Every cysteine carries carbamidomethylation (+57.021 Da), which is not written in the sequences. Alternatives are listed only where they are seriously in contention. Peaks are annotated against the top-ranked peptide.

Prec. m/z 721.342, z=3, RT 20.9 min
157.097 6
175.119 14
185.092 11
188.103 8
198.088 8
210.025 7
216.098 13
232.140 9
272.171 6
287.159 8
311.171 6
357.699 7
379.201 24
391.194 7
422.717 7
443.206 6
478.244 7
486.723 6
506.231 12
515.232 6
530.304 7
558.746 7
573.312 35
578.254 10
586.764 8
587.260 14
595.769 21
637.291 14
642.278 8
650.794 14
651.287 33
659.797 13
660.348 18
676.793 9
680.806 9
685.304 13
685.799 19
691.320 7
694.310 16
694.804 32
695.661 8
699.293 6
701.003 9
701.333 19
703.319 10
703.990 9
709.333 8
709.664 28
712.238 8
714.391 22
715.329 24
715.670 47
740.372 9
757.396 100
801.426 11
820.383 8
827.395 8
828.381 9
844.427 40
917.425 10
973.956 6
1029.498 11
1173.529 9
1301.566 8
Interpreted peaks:
* 175.119 = y1
* 232.140 = y2
* 573.312 = y5
* 287.159 = y5^2+
* 660.348 = y6
* 757.396 = y7
* 379.201 = y7^2+
* 844.427 = y8
* 422.717 = y8^2+
* 1029.498 = y10
* 820.383 = y17^2+
* 917.425 = y19^2+
* 973.956 = y20^2+
* 216.098 = b2
* 595.769 = b13^2+
* 659.797 = b14^2+
* 703.319 = b15^2+
* 740.372 = y7-NH3
* 198.088 = b2-H2O
* 311.171 = b3-H2O
* 506.231 = b5-NH3
* 691.320 = b7-NH3
* 827.395 = b8-H2O
* 828.381 = b8-NH3
* 443.206 = b9-NH3^2+
* 486.723 = b10-NH3^2+
* 515.232 = b11-NH3^2+
* 558.746 = b12-NH3^2+
* 586.764 = b13-H2O^2+
* 587.260 = b13-NH3^2+
* 1301.566 = b14-NH3
* 650.794 = b14-H2O^2+
* 651.287 = b14-NH3^2+
* 694.310 = b15-H2O^2+
* 694.804 = b15-NH3^2+
* 188.103 = a2
* 715.670 = prec-NH3^3+
* 157.097 = internal SP-CO
* 185.092 = internal SP
Best hit: QSLGHGQHGSGSGQSPSPSR[Deamidated]GR, 90%
PTMs: citrullination on R20
Formula: C85H136N34O33
Monoisotopic mass: 2161.0009 Da
Matched intensity: 69%
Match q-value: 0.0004
Species: Homo sapiens
Neutral mass: 2161.004 Da
Residues the ladder does not order: Q1-S2, G4-H5, G6-S12, P18-R20

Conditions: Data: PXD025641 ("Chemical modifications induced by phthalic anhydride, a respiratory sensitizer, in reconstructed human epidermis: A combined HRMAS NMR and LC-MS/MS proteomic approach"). Organism: Homo sapiens. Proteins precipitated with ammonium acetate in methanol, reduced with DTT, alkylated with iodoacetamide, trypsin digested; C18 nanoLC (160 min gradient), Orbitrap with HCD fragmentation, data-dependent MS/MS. The sample: material: reconstructed human epidermis. The peptides result from digestion with trypsin. Spectra from Q Exactive HF.